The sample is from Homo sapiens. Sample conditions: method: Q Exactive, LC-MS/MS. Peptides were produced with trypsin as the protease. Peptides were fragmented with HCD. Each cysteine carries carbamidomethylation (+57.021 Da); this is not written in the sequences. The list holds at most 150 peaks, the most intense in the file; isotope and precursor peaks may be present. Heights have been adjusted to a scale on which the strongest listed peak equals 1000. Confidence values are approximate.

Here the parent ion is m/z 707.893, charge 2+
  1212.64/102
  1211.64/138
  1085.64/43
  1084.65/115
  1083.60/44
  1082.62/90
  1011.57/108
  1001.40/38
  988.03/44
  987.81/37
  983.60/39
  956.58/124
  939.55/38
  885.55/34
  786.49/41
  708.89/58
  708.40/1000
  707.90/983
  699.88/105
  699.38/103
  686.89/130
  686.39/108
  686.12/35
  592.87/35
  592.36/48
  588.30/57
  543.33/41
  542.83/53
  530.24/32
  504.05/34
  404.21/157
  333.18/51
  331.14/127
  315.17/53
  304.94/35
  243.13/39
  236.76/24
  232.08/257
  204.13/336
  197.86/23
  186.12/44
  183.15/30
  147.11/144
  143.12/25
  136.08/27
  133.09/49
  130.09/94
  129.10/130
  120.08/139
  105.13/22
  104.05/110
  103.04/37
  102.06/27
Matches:
#1 [Carbamyl]-GMVQAVRLIAEGK - 0.99
Chemical formula: C60H107N19O18S; Share of listed intensity explained: 79%; Taxon: Homo sapiens; Order taken from the database: G1-M2, R7-I9
Annotation: 147.11 y(1) | 204.13 y(2) | 333.18 y(3) | 404.21 y(4) | 786.49 y(7) | 885.55 y(8) | 956.58 y(9) | 1084.65 y(10) | 542.83 y(10)^2 | 592.36 y(11)^2 | 232.08 b(2) | 331.14 b(3) | 530.24 b(5) | 1011.57 b(9) | 1082.62 b(10) | 1211.64 b(11) | 129.10 y(1)-H2O | 130.09 y(1)-NH3 | 186.12 y(2)-H2O | 315.17 y(3)-H2O | 939.55 y(9)-NH3 | 699.38 parent-NH3^2 | 707.90 parent^2 | 102.06 Imm-E | 104.05 Imm-M | 543.33 y(10)^2 iso1 | 592.87 y(11)^2 iso1 | 708.40 parent^2 iso1 | 1212.64 b(11) iso1